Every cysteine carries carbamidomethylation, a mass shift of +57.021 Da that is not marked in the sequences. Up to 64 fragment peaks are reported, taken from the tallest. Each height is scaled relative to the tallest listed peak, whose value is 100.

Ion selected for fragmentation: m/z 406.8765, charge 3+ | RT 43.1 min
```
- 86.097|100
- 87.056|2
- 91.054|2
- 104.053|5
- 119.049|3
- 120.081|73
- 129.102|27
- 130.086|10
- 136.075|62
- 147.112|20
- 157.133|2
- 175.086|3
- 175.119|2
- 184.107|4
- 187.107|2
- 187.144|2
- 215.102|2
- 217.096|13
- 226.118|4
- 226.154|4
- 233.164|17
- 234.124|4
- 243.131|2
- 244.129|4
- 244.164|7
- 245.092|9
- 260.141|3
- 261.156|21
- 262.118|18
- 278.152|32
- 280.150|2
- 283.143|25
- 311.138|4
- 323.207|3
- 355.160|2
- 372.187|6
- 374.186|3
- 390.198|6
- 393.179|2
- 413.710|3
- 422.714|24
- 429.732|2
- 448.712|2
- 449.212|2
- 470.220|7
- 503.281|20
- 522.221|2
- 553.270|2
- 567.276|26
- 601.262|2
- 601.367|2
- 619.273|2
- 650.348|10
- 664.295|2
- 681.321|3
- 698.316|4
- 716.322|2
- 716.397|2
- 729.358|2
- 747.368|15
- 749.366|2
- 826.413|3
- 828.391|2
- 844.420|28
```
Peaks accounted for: {"y1": 147.112, "y2": 278.152, "y3": 393.179, "y4": 522.221, "y6": 747.368, "y6^2+": 374.186, "y7": 844.420, "y7^2+": 422.714, "y9^2+": 553.270, "b2": 261.156, "y1-H2O": 129.102, "y1-NH3": 130.086, "y2-H2O": 260.141, "y6-H2O": 729.358, "y7-H2O": 826.413, "y7-H2O^2+": 413.710, "a2": 233.164, "int PK": 226.154, "int FN-CO": 234.124, "int FN": 262.118, "int PPK": 323.207, "int PKED": 470.220, "int PPKED": 567.276, "int PKEDM": 601.262, "int PPKEDM": 698.316, "L/I immonium": 86.097, "N immonium": 87.056, "M immonium": 104.053, "F immonium": 120.081}
Top candidate: IFNPPKEDMK, probability 99%
Theoretical neutral mass: 1217.6114 Da; Explained intensity: 68%; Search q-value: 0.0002; Protein: Adenylate kinase (ADK1, P07170); Location: 147-156; Protein's organism: Saccharomyces cerevisiae; Order not shown by the fragments: P5-K6

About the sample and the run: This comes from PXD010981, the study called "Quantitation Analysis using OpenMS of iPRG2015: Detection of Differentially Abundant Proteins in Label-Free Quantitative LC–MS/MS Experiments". The material is from Saccharomyces cerevisiae. Proteins were cut into peptides with trypsin. Instrument and fragmentation method: Q Exactive, HCD.